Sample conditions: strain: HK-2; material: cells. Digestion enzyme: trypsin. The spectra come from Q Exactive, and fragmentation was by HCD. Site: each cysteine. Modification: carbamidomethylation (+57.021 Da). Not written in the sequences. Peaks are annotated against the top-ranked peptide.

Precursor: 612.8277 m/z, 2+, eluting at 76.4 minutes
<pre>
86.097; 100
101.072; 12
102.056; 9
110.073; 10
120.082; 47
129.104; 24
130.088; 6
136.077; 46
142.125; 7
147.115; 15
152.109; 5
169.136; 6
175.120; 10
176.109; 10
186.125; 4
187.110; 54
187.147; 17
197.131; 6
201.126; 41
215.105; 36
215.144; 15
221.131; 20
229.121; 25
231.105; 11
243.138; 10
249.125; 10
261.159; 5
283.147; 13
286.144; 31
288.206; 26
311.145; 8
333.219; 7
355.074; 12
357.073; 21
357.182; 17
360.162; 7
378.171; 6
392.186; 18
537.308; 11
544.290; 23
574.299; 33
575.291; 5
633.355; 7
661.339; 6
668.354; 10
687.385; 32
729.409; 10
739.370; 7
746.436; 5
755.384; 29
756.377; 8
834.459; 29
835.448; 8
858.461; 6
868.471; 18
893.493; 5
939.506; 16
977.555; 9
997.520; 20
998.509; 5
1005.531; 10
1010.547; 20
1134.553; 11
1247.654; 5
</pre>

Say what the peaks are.
86.097 -> Imm-L/I, 120.082 -> Imm-F, 129.104 -> y1-H2O, 130.088 -> y1-NH3, 147.115 -> y1, 187.110 -> a2, 215.105 -> b2, 286.144 -> b3, 333.219 -> y3, 357.182 -> b4, 537.308 -> y5, 668.354 -> y6, 755.384 -> y7, 868.471 -> y8, 939.506 -> y9, 1010.547 -> y10

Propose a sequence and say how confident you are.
{"DVAALSMGFSVK": "99%"}

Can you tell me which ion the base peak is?
mz=86.097; ion=Imm-L/I; description=the immonium ion of leucine or isoleucine

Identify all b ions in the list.
b2, b3 and b4.